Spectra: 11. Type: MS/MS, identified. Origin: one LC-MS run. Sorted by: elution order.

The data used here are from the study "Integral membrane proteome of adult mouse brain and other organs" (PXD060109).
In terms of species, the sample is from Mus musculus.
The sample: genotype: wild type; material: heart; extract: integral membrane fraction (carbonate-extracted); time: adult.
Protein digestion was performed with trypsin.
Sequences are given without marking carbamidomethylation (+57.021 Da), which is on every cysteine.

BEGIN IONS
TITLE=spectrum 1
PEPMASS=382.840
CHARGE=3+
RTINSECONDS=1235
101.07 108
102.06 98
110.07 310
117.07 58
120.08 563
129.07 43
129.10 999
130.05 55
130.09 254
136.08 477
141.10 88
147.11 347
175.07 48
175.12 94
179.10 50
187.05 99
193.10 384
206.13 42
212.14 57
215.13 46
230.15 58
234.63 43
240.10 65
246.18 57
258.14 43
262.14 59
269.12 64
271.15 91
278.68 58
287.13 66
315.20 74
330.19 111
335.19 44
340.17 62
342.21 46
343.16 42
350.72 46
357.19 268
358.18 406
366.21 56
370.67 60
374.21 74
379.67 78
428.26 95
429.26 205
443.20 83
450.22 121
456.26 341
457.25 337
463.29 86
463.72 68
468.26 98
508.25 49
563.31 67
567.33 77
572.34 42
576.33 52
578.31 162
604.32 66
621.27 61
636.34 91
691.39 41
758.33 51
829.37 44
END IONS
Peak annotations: 147.11 [y1], 262.14 [y2], 621.27 [y5], 758.33 [y6], 379.67 [y6²⁺], 829.37 [y7], 463.72 [y8²⁺], 129.10 [y1-H2O], 130.09 [y1-NH3], 370.67 [y6-H2O²⁺], 193.10 [a2], 102.06 [Imm-E], 110.07 [Imm-H], 136.08 [Imm-Y]
Top hit: GYPAHTEEDK
Confidence: 99%

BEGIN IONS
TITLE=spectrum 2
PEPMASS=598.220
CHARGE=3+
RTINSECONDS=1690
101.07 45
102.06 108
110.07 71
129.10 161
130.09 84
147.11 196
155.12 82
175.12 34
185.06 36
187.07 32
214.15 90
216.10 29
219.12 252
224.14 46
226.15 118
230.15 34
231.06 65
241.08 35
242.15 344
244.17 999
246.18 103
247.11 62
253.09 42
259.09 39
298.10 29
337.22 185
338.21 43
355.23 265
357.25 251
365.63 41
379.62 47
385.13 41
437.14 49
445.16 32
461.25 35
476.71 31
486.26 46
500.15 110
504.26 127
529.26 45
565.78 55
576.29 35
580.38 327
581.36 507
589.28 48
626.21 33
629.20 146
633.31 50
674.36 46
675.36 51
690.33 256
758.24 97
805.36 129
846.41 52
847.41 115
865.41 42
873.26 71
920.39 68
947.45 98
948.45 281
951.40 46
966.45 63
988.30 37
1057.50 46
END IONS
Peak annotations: 147.11 [y1], 246.18 [y2], 504.26 [y4], 633.31 [y5], 690.33 [y6], 805.36 [y7], 920.39 [y8], 385.13 [b3], 500.15 [b4], 629.20 [b5], 758.24 [b6], 379.62 [b6²⁺], 873.26 [b7], 437.14 [b7²⁺], 988.30 [b8], 129.10 [y1-H2O], 130.09 [y1-NH3], 486.26 [y4-H2O], 445.16 [int. GEEE], 102.06 [Imm-E], 110.07 [Imm-H]
Top hit: SCHDEEDDDGEEEVK
Confidence: 99%
Probable second peptide in the scan: M(ox)VTGDNVNTAR (2+, m/z 597.28): 175.12 [y1], 247.11 [b2], 461.25 [y4], 674.36 [y6], 846.41 [y8], 947.45 [y9]

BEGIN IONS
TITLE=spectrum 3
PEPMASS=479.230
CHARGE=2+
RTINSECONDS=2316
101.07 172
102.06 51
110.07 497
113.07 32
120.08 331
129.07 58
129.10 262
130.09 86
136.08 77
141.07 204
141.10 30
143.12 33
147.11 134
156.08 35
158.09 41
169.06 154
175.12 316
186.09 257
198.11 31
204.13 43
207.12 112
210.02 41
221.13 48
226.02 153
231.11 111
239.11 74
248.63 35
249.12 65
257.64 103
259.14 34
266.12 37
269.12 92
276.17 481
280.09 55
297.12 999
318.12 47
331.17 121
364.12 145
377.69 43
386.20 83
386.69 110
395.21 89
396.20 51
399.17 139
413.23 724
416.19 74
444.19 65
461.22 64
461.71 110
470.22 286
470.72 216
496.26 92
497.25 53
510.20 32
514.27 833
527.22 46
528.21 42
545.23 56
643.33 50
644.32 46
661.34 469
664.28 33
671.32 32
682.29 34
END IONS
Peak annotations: 175.12 [y1], 276.17 [y2], 413.23 [y3], 514.27 [y4], 257.64 [y4²⁺], 661.34 [y5], 331.17 [y5²⁺], 169.06 [b2], 297.12 [b3], 444.19 [b4], 545.23 [b5], 682.29 [b6], 158.09 [y1-NH3], 259.14 [y2-NH3], 395.21 [y3-H2O], 396.20 [y3-NH3], 496.26 [y4-H2O], 497.25 [y4-NH3], 248.63 [y4-H2O²⁺], 643.33 [y5-H2O], 644.32 [y5-NH3], 386.20 [y6-H2O²⁺], 386.69 [y6-NH3²⁺], 280.09 [b3-NH3], 527.22 [b5-H2O], 528.21 [b5-NH3], 664.28 [b6-H2O], 141.07 [a2], 269.12 [a3], 416.19 [a4], 470.22 [p-H2O²⁺], 470.72 [p-NH3²⁺], 186.09 [int. GQ], 221.13 [int. FT-CO], 231.11 [int. FT-H2O], 239.11 [int. TH], 249.12 [int. FT], 101.07 [Imm-Q], 110.07 [Imm-H], 120.08 [Imm-F]
Top hit: (pyro)-QGQFTHTR
Confidence: 99%

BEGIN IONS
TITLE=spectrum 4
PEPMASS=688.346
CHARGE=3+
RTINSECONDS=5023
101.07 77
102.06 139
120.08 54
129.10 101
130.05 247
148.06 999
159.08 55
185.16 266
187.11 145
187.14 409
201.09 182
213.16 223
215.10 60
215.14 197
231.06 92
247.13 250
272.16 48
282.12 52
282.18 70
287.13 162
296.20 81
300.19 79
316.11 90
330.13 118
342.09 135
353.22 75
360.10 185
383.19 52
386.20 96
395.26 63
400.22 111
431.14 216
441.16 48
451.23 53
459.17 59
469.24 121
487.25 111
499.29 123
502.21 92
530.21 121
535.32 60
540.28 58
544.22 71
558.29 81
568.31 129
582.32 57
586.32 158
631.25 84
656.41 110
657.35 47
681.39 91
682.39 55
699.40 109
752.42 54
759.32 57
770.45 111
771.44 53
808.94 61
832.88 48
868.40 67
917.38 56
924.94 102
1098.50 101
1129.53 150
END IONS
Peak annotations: 1098.50 [y10], 832.88 [y15²⁺], 868.40 [y16²⁺], 924.94 [y17²⁺], 215.14 [b2], 568.31 [b11²⁺], 129.10 [y1-H2O], 187.14 [a2], 102.06 [Imm-E]
Top hit: TLLALGCHVGIADEHAEEK
Confidence: 90%

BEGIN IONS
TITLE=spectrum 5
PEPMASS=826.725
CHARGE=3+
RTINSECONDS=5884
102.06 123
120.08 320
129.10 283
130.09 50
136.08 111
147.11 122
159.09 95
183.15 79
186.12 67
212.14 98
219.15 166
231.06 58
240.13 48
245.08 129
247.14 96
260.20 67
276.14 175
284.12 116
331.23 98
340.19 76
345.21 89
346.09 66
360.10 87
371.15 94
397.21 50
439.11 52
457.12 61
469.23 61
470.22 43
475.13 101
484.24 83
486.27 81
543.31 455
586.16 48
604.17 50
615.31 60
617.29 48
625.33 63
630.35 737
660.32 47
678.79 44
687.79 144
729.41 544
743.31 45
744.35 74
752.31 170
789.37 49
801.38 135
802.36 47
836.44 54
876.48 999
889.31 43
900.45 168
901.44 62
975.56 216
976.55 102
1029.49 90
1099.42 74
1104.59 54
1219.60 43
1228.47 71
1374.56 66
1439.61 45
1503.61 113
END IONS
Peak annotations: 147.11 [y1], 260.20 [y2], 331.23 [y3], 543.31 [y5], 630.35 [y6], 729.41 [y7], 876.48 [y8], 975.56 [y9], 1104.59 [y10], 276.14 [b2], 486.27 [b4], 615.31 [b5], 744.35 [b6], 801.38 [b7], 900.45 [b8], 1029.49 [b9], 1374.56 [b12], 687.79 [b12²⁺], 1503.61 [b13], 752.31 [b13²⁺], 129.10 [y1-H2O], 130.09 [y1-NH3], 212.14 [b2-CH4SO], 678.79 [b12-H2O²⁺], 1439.61 [b13-CH4SO], 743.31 [b13-H2O²⁺], 219.15 [int. VF-CO], 231.06 [int. DD], 245.08 [int. ED], 247.14 [int. VF], 284.12 [int. PDA], 340.19 [int. PIE], 346.09 [int. DDD], 360.10 [int. EDD], 371.15 [int. SPDA], 397.21 [int. PDAL], 469.23 [int. PIEE], 475.13 [int. EDDD], 102.06 [Imm-E], 120.08 [Imm-F]
Top hit: M(ox)KPIEEGVEDDDEVFVSPDALK
Confidence: 99%

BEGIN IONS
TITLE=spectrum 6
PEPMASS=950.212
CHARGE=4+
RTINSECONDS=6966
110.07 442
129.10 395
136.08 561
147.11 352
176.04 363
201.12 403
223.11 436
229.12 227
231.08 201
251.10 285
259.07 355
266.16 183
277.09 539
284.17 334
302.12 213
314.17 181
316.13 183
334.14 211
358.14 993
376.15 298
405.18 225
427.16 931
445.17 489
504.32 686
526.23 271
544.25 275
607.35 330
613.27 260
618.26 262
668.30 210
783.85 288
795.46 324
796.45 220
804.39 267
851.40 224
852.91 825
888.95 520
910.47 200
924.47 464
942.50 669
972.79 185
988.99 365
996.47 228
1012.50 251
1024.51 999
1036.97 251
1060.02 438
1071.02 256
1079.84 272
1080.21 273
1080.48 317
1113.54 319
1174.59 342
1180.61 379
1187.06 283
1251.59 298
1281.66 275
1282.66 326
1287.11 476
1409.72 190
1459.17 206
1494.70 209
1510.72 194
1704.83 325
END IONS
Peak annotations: 147.11 [y1], 284.17 [y2], 942.50 [y8], 888.95 [y16²⁺], 924.47 [y17²⁺], 988.99 [y18²⁺], 1024.51 [y19²⁺], 1060.02 [y20²⁺], 1704.83 [y32²⁺], 1174.59 [y33³⁺], 277.09 [b2], 783.85 [b14²⁺], 129.10 [y1-H2O], 266.16 [y2-H2O], 259.07 [b2-H2O], 618.26 [b11-H2O²⁺], 668.30 [b12-NH3²⁺], 314.17 [int. VVD], 405.18 [int. M(ox)KE], 110.07 [Imm-H], 136.08 [Imm-Y]
Top hit: EM(ox)IESM(ox)KEGSVVVDLAAEAGGNFETTKPGELYVHK
Confidence: 90%

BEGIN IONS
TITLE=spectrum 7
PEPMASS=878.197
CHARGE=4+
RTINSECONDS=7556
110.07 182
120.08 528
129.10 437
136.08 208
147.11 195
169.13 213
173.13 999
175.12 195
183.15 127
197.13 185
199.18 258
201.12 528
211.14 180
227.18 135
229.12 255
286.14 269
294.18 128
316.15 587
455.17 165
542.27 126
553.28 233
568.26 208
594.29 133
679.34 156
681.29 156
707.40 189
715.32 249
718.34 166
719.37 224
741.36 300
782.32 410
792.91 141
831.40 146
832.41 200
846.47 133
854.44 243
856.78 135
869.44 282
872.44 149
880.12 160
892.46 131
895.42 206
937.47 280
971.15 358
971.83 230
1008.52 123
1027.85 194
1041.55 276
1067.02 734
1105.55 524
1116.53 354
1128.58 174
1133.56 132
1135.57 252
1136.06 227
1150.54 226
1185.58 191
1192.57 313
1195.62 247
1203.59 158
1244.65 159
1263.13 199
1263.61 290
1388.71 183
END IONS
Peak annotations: 175.12 [y1], 542.27 [y4], 679.34 [y5], 1150.54 [y9], 1263.61 [y10], 832.41 [y14²⁺], 1067.02 [y19²⁺], 1135.57 [y20²⁺], 1263.13 [y23²⁺], 880.12 [y24³⁺], 937.47 [y26³⁺], 971.15 [y27³⁺], 1027.85 [y29³⁺], 201.12 [b2], 316.15 [b3], 872.44 [b9], 173.13 [a2], 229.12 [int. DL], 286.14 [int. DLG], 110.07 [Imm-H], 120.08 [Imm-F], 136.08 [Imm-Y]
Top hit: TVDLGLTGDLGVVHPSLGDSANKLEENVHYFGR
Confidence: 90%

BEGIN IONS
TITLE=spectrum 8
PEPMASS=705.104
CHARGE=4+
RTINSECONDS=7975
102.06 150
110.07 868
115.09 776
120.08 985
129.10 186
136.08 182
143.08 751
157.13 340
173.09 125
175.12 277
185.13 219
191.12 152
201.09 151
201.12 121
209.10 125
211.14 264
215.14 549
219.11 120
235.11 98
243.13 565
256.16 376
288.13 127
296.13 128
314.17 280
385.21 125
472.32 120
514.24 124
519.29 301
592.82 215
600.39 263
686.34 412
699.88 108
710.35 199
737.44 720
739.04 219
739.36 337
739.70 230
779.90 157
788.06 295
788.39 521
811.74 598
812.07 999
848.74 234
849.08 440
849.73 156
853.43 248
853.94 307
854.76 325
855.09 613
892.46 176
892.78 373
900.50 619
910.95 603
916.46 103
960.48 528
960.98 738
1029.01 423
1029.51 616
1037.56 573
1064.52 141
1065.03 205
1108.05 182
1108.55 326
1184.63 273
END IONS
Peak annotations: 175.12 [y1], 472.32 [y4], 600.39 [y5], 737.44 [y6], 900.50 [y7], 1037.56 [y8], 519.29 [y8²⁺], 1184.63 [y9], 592.82 [y9²⁺], 699.88 [y11²⁺], 779.90 [y12²⁺], 853.43 [y13²⁺], 910.95 [y14²⁺], 960.48 [y15²⁺], 1029.01 [y16²⁺], 686.34 [y16³⁺], 1064.52 [y17²⁺], 1108.05 [y18²⁺], 739.04 [y18³⁺], 788.06 [y19³⁺], 811.74 [y20³⁺], 854.76 [y21³⁺], 143.08 [b2], 256.16 [b3], 385.21 [b4], 115.09 [a2], 157.13 [int. AL-CO], 173.09 [int. EA-CO], 185.13 [int. AL], 191.12 [int. AF-CO], 201.09 [int. EA], 209.10 [int. AH], 215.14 [int. TL], 219.11 [int. AF], 235.11 [int. FS], 243.13 [int. LE], 296.13 [int. SAH], 314.17 [int. ALE], 102.06 [Imm-E], 110.07 [Imm-H], 120.08 [Imm-F], 136.08 [Imm-Y], 788.39 [y19³⁺ M+1], 812.07 [y20³⁺ M+1], 853.94 [y13²⁺ M+1], 855.09 [y21³⁺ M+1], 960.98 [y15²⁺ M+1], 1029.51 [y16²⁺ M+1], 1065.03 [y17²⁺ M+1], 1108.55 [y18²⁺ M+1]
Top hit: AALEAFSAHVDFCTLFHYHQLLAR
Confidence: 99%

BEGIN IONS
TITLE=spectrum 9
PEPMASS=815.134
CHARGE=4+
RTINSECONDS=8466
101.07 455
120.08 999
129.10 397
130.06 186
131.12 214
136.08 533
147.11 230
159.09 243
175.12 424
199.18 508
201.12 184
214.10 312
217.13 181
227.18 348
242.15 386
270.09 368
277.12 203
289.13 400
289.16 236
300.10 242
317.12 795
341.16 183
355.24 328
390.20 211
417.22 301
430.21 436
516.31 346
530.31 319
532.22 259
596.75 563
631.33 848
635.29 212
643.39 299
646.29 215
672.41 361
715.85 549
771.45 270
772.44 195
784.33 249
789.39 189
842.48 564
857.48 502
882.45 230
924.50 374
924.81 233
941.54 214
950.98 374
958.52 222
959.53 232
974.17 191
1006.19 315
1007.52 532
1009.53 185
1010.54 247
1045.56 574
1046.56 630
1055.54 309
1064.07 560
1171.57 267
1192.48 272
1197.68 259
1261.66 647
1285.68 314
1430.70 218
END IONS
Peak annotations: 175.12 [y1], 289.16 [y2], 924.50 [y9], 1055.54 [y10], 1430.70 [y13], 715.85 [y13²⁺], 789.39 [y14²⁺], 635.29 [b5], 532.22 [b9²⁺], 1192.48 [b10], 596.75 [b10²⁺], 646.29 [b11²⁺], 784.33 [b13²⁺], 390.20 [int. FEL], 120.08 [Imm-F]
Top hit: RHPDEPSEDEVFELFPMFMGGLLSAHNR
Confidence: 90%

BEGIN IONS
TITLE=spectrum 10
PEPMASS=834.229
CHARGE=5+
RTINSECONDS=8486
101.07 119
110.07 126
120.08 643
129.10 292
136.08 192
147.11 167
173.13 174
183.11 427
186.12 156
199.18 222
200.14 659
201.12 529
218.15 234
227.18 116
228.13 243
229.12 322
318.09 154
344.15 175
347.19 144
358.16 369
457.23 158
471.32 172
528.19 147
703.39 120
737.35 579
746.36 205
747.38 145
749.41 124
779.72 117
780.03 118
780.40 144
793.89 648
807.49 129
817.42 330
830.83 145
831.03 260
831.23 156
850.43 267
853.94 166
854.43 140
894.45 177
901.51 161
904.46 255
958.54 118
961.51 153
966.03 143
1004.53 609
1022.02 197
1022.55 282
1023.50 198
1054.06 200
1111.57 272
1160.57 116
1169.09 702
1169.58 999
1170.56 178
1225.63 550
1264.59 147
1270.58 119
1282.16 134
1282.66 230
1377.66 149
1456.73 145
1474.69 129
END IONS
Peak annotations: 147.11 [y1], 218.15 [y2], 347.19 [y3], 747.38 [y7], 894.45 [y8], 1023.50 [y9], 1456.73 [y13], 853.94 [y15²⁺], 904.46 [y16²⁺], 1004.53 [y18²⁺], 1054.06 [y19²⁺], 1111.57 [y20²⁺], 1169.09 [y21²⁺], 779.72 [y21³⁺], 1225.63 [y22²⁺], 817.42 [y22³⁺], 1282.16 [y23²⁺], 228.13 [b2], 746.36 [b14²⁺], 129.10 [y1-H2O], 201.12 [y2-NH3], 1160.57 [y21-NH3²⁺], 528.19 [b5-NH3], 1270.58 [b12-NH3], 1474.69 [b14-NH3], 737.35 [b14-H2O²⁺], 793.89 [b15-H2O²⁺], 850.43 [b16-H2O²⁺], 1022.02 [b19-H2O²⁺], 101.07 [a1], 200.14 [a2], 830.83 [p-NH3⁵⁺], 186.12 [int. GK], 199.18 [int. LI-CO], 227.18 [int. LI], 229.12 [int. DL], 318.09 [int. SDD], 344.15 [int. DDL], 457.23 [int. ILDD], 110.07 [Imm-H], 120.08 [Imm-F], 831.03 [p-NH3⁵⁺ M+1], 831.23 [p-NH3⁵⁺ M+2], 1282.66 [y23²⁺ M+1]
Top hit: QVSDDLTERAATFGLILDDVSLTHLTFGKEFTEAVEAK
Confidence: 90%

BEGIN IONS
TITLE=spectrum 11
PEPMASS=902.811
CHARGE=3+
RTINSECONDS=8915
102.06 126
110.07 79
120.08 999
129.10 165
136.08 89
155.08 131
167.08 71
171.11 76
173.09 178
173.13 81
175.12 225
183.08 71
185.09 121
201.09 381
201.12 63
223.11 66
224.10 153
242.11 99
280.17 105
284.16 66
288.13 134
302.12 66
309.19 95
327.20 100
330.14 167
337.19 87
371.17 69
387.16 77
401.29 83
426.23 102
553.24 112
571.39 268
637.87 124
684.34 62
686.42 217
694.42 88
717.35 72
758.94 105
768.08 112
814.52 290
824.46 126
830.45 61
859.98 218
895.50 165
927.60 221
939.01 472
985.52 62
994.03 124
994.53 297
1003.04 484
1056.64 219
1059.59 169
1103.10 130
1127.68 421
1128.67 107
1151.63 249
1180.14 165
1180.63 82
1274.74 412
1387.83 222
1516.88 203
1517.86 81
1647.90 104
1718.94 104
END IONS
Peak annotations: 175.12 [y1], 401.29 [y3], 571.39 [y5], 686.42 [y6], 814.52 [y7], 927.60 [y8], 1056.64 [y9], 1127.68 [y10], 1274.74 [y11], 637.87 [y11²⁺], 1387.83 [y12], 694.42 [y12²⁺], 1516.88 [y13], 758.94 [y13²⁺], 1647.90 [y14], 824.46 [y14²⁺], 1718.94 [y15], 859.98 [y15²⁺], 895.50 [y16²⁺], 939.01 [y17²⁺], 1003.04 [y18²⁺], 1059.59 [y19²⁺], 1103.10 [y20²⁺], 1151.63 [y21²⁺], 1180.14 [y22²⁺], 201.09 [b2], 994.03 [y18-H2O²⁺], 994.53 [y18-NH3²⁺], 183.08 [b2-H2O], 330.14 [b3-H2O], 387.16 [b4-H2O], 684.34 [b7-H2O], 102.06 [a1], 173.09 [a2], 155.08 [int. GP], 167.08 [int. PS-H2O], 171.11 [int. AV], 173.13 [int. SI-CO], 185.09 [int. PS], 201.12 [int. SI], 224.10 [int. GPS-H2O], 242.11 [int. GPS], 426.23 [int. PSIQ], 120.08 [Imm-F]
Top hit: EAFGPSIQSAAMELFAEIKDAVIIR
Confidence: 99%